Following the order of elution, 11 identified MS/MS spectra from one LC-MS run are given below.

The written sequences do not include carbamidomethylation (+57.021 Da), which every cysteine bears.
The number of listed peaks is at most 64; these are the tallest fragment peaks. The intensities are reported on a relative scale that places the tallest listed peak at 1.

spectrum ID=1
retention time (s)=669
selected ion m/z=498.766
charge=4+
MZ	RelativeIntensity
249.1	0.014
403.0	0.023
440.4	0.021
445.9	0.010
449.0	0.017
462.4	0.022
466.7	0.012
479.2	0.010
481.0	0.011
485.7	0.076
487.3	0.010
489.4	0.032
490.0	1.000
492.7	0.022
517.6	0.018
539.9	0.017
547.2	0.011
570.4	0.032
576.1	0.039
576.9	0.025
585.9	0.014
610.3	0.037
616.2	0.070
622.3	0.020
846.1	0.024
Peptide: EHSIVQKHHQEEIIHK, 0.90
Calculated monoisotopic mass: 1991.0337 Da
Peak identities:
ion	m/z
y14^3	576.1
y5-NH3	622.3
b14-H2O^2	846.1

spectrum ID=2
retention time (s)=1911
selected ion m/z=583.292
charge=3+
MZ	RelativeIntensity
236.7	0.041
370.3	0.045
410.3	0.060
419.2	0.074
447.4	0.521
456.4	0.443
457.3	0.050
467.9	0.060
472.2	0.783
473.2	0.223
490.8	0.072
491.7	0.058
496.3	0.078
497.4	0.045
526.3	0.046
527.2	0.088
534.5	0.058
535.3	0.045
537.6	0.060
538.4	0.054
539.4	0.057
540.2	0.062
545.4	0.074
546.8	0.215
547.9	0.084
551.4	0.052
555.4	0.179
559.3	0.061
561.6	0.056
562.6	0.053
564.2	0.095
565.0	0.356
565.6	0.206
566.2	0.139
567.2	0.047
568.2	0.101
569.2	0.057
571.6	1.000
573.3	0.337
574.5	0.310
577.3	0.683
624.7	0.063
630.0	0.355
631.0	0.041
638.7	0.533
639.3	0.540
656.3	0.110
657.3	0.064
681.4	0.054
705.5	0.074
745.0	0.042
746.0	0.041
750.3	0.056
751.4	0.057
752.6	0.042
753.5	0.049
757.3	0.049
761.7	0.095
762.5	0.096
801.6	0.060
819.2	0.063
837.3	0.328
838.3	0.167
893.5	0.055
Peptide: EDRGEYSPGTALPSLR, 0.90
Calculated monoisotopic mass: 1746.8537 Da
Peak identities:
ion	m/z
y9^2	456.4
y4	472.2
y4 13C	473.2
b10^2	546.8
y5-NH3	568.2
b11-H2O^2	573.3
precursor-H2O^3	577.3
b12^2	638.7
y6	656.3
b6	750.3
y7	757.3
b7-H2O	819.2
b7	837.3
b7 13C	838.3

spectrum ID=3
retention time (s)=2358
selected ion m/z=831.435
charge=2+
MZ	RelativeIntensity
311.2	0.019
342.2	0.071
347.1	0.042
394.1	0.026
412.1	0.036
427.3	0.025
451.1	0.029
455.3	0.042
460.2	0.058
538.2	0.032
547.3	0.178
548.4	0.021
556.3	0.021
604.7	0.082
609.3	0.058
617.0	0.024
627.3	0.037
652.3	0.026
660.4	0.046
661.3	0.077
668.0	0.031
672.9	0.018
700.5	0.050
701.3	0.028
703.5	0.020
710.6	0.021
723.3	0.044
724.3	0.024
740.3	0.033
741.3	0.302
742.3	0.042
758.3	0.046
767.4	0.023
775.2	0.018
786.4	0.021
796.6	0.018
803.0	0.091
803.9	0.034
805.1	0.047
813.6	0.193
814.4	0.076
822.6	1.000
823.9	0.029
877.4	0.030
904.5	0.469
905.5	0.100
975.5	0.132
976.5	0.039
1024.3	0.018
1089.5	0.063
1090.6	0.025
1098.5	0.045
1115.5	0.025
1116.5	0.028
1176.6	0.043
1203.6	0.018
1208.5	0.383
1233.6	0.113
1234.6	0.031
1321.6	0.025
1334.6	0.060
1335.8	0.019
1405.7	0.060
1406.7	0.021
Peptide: QQATGSNAPFLSLTAR, 0.99
Calculated monoisotopic mass: 1660.8533 Da
Peak identities:
ion	m/z
y3	347.1
b4-NH3	412.1
y4	460.2
y5	547.3
y5 13C	548.4
b6-NH3	556.3
y6	660.4
y14^2	703.5
b8-H2O	740.3
b8-NH3	741.3
b8-NH3 13C	742.3
b8	758.3
y15^2	767.4
precursor-H2O^2	822.6
y8	904.5
y8 13C	905.5
y9	975.5
y9 13C	976.5
y10	1089.5
y10 13C	1090.6
b11-NH3	1098.5
b11	1115.5
y11	1176.6
y12	1233.6
y12 13C	1234.6
y13	1334.6
y13 13C	1335.8
y14	1405.7
y14 13C	1406.7

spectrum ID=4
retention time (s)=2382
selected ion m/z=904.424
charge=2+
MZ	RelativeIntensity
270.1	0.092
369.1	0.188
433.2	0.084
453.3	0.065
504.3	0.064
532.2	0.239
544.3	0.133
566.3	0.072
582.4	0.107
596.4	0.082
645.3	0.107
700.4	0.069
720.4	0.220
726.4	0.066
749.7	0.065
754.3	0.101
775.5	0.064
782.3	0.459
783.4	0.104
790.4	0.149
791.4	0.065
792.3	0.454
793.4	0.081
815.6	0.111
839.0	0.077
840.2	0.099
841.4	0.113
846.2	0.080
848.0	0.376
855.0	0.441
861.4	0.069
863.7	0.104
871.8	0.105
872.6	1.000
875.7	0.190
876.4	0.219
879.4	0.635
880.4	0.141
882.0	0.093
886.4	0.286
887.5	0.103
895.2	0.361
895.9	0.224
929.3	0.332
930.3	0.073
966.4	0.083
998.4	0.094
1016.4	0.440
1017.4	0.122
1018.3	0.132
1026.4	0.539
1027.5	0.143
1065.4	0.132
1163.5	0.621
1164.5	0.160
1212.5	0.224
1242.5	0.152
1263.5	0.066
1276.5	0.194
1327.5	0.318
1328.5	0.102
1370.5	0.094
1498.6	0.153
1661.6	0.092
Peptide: LPNGVDFCDM(ox)VGNVVR, 0.90
Calculated monoisotopic mass: 1806.8393 Da
Peak identities:
ion	m/z
y5	544.3
b6	596.4
b7-NH3	726.4
y7	790.4
y7 13C	791.4
y15-H2O^2	839.0
y15^2	848.0
b8-NH3	886.4
b8-NH3 13C	887.5
precursor-H2O^2	895.2
b9	1018.3
y9	1065.4
y10	1212.5
y11	1327.5
y11 13C	1328.5

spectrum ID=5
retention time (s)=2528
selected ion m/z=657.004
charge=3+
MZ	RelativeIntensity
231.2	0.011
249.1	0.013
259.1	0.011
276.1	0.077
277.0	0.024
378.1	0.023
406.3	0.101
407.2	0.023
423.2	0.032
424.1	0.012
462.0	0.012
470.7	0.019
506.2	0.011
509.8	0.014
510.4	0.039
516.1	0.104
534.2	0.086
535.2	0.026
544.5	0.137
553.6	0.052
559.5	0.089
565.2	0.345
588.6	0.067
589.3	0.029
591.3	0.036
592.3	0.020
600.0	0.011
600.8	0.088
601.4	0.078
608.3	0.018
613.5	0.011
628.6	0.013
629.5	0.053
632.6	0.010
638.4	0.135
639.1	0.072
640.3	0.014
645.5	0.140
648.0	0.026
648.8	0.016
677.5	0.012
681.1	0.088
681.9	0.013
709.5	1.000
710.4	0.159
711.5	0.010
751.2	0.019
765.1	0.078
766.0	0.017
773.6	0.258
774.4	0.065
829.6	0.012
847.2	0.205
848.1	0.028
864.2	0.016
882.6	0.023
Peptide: EFFQGCIM(ox)QPVKDLLK, 0.99
Calculated monoisotopic mass: 1967.9849 Da
Peak identities:
ion	m/z
b3-H2O	406.3
b3-H2O 13C	407.2
y13^3	516.1
b4-H2O	534.2
y9^2	544.5
y14^3	565.2
b5-H2O	591.3
y10^2	600.8
y11^2	681.1
y12^2	709.5
y13^2	773.6
y14^2	847.2

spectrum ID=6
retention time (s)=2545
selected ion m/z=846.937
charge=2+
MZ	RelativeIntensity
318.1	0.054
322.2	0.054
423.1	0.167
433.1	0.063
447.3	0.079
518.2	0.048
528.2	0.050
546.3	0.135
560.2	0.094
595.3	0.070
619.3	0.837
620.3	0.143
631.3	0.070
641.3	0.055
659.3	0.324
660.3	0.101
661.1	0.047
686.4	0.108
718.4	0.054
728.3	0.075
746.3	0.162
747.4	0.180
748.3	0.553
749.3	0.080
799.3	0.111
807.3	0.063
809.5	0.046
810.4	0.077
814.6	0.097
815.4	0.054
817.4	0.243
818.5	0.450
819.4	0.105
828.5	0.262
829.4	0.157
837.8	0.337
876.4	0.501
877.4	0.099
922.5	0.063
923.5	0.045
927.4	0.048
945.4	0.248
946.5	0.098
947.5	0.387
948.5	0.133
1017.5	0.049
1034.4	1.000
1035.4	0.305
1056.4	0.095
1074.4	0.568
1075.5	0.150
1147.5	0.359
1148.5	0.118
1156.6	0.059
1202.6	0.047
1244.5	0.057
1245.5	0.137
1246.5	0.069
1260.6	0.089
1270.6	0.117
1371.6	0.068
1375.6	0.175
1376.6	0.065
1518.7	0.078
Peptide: M(ox)AVDLLSAQEPVTFR, 0.99
Calculated monoisotopic mass: 1691.8553 Da
Peak identities:
ion	m/z
b3	318.1
y2	322.2
y3	423.1
b4	433.1
a5	518.2
b5-H2O	528.2
b5	546.3
y5	619.3
y5 13C	620.3
a6	631.3
b6-H2O	641.3
b6	659.3
b6 13C	660.3
a7	718.4
b7-H2O	728.3
b7	746.3
y6	748.3
y6 13C	749.3
b8-H2O	799.3
b8	817.4
precursor-H2O^2	837.8
y7	876.4
y7 13C	877.4
b9-H2O	927.4
b9	945.4
b9 13C	946.5
y8	947.5
y8 13C	948.5
y9-NH3	1017.5
y9	1034.4
y9 13C	1035.4
b10-H2O	1056.4
b10	1074.4
b10 13C	1075.5
y10	1147.5
y10 13C	1148.5
y11	1260.6
b12	1270.6
b13	1371.6
y12	1375.6
y12 13C	1376.6
b14	1518.7

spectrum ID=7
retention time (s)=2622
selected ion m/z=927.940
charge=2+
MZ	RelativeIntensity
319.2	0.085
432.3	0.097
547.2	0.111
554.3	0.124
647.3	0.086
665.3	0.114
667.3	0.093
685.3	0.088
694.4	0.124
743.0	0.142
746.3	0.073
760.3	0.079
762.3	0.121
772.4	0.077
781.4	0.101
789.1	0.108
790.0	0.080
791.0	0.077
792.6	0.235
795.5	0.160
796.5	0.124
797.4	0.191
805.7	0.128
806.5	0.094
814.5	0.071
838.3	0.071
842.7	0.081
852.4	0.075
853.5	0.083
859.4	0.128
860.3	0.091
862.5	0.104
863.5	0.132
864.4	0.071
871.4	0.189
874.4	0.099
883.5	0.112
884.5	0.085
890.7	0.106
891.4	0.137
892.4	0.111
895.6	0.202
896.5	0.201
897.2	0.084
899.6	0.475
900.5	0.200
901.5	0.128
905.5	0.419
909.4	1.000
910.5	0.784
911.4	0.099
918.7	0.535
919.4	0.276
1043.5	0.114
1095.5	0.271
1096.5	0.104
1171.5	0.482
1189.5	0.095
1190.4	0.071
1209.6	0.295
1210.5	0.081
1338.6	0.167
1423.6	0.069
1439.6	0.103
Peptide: MLGNTENWNTFDIATK, 0.99
Calculated monoisotopic mass: 1853.8618 Da
Peak identities:
ion	m/z
y3	319.2
y4	432.3
y5	547.2
y6	694.4
b7	760.3
y7	795.5
y15^2	862.5
y8-H2O	891.4
y8	909.4
precursor-H2O^2	918.7
b9-NH3	1043.5
y9	1095.5
y9 13C	1096.5
y10	1209.6
y10 13C	1210.5
y11	1338.6
b12	1423.6
y12	1439.6

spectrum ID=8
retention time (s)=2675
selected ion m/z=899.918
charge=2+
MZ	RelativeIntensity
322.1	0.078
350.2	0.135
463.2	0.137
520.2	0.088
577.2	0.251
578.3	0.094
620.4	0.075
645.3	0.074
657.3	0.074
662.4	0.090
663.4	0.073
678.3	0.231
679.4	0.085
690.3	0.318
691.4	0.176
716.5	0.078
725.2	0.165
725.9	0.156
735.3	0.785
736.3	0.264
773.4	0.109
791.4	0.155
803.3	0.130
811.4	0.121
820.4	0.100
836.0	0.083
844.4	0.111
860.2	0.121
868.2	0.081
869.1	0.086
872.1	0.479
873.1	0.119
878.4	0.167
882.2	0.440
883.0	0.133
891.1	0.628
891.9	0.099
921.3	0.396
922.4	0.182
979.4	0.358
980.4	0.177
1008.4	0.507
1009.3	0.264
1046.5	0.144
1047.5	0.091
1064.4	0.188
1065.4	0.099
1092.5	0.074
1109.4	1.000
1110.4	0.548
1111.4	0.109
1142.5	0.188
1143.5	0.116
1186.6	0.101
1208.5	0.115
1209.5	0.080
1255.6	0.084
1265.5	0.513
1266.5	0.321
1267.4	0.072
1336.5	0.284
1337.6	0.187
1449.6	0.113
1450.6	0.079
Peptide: WYLAGVTSWGTGCGQR, 0.99
Calculated monoisotopic mass: 1797.8257 Da
Peak identities:
ion	m/z
a2	322.1
b2	350.2
b3	463.2
y4	520.2
y5	577.2
y5 13C	578.3
a6	662.4
y6	678.3
y6 13C	679.4
b6	690.3
b6 13C	691.4
y14-H2O^2	716.5
y14^2	725.2
y7	735.3
y7 13C	736.3
b7-H2O	773.4
b7	791.4
b8	878.4
precursor-H2O^2	891.1
y8	921.3
y8 13C	922.4
y9	1008.4
y9 13C	1009.3
b9-H2O	1046.5
b9-H2O 13C	1047.5
b9	1064.4
b9 13C	1065.4
y10-NH3	1092.5
y10	1109.4
y10 13C	1110.4
y11	1208.5
y11 13C	1209.5
y12	1265.5
y12 13C	1266.5
y13	1336.5
y13 13C	1337.6
y14	1449.6
y14 13C	1450.6

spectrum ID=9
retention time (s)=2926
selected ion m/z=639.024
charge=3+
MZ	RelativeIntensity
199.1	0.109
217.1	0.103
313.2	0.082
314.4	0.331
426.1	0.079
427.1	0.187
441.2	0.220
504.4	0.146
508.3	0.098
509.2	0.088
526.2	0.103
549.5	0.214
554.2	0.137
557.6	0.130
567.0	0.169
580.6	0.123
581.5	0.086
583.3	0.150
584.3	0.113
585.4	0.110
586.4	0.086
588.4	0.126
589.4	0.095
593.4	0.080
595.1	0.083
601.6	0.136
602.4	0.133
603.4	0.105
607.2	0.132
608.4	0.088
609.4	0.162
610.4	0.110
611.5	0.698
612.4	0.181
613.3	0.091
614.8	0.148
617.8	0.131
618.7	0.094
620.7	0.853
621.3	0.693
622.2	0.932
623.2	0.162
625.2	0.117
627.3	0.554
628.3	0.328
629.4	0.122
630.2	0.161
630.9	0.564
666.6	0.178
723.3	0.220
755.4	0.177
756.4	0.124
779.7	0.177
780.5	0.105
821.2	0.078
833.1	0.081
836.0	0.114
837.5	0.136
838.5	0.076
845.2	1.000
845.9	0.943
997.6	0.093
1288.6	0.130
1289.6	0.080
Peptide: IIMILYHLYGAPIQNR, 0.99
Calculated monoisotopic mass: 1914.0550 Da
Peak identities:
ion	m/z
a2	199.1
y5^2	314.4
y15^3	601.6
b10^2 or y5-H2O	609.4
y5	627.3
y11^2	666.6
y12^2	723.3
y7	755.4
y13^2	779.7
y14^2	845.2
b8	997.6
b11	1288.6
b11 13C	1289.6

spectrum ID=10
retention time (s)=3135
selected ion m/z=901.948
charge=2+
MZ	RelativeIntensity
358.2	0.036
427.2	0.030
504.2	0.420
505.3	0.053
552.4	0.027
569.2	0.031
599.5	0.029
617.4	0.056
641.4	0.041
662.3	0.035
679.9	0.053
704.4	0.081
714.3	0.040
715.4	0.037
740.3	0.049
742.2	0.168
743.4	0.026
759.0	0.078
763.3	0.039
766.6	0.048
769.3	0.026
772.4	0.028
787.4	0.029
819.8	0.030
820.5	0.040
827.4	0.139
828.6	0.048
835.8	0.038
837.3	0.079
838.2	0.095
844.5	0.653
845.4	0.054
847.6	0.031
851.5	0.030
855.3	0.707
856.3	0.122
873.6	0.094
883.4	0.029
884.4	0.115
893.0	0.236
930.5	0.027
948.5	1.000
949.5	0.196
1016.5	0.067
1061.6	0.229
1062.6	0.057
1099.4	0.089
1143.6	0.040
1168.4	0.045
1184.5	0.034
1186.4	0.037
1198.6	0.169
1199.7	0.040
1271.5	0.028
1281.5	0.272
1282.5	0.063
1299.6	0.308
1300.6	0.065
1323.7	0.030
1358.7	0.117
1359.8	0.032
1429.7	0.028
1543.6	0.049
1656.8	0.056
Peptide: DGNSACHLPFSLPFLK, 0.99
Calculated monoisotopic mass: 1801.8821 Da
Peak identities:
ion	m/z
b5-H2O	427.2
y4	504.2
y4 13C	505.3
y5	617.4
y11^2	679.9
y6	704.4
a7	714.3
b7	742.2
b7 13C	743.4
y13^2	759.0
a8	827.4
b8-H2O	837.3
b8-NH3	838.2
y15^2	844.5
y7	851.5
b8	855.3
b8 13C	856.3
precursor-H2O^2	893.0
y8-H2O	930.5
y8	948.5
y8 13C	949.5
y9	1061.6
y9 13C	1062.6
b10	1099.4
b11-H2O	1168.4
b11	1186.4
y10	1198.6
y10 13C	1199.7
a12	1271.5
b12-H2O	1281.5
b12	1299.6
b12 13C	1300.6
y11	1358.7
y11 13C	1359.8
y12	1429.7
b14	1543.6
b15	1656.8

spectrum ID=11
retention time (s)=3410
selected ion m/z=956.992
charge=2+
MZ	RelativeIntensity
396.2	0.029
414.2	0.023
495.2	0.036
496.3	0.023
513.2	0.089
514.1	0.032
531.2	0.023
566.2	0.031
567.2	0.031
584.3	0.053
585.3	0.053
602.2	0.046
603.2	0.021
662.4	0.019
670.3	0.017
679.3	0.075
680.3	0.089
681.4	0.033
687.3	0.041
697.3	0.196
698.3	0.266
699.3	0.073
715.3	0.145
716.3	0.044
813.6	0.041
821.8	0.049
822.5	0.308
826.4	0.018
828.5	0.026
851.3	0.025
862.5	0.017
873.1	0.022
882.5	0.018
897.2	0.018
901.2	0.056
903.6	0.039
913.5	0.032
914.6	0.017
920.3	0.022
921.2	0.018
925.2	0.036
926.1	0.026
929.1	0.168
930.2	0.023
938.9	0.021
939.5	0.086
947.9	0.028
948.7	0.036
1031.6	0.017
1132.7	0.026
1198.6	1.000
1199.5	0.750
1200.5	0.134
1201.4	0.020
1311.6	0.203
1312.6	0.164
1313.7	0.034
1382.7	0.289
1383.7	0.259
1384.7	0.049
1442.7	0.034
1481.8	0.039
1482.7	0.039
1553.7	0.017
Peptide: DNTTVALPCIYYLLEK, 0.90
Calculated monoisotopic mass: 1911.9652 Da
Peak identities:
ion	m/z
b4-H2O	414.2
b5-H2O	513.2
b5	531.2
b6-H2O	584.3
b6-NH3	585.3
b6	602.2
b6 13C	603.2
a7	687.3
b7-H2O	697.3
b7-NH3	698.3
b7-NH3 13C	699.3
b7	715.3
b7 13C	716.3
y6	828.5
y9	1198.6
y9 13C	1199.5
y10	1311.6
y10 13C	1312.6
y11	1382.7
y11 13C	1383.7
y12	1481.8
y12 13C	1482.7

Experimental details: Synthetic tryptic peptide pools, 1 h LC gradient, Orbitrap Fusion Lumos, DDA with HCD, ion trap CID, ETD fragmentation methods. Tandem mass spectra were obtained by CID. MS2 resolution: low (0.5 m/z tolerance). Material: synthetic peptides.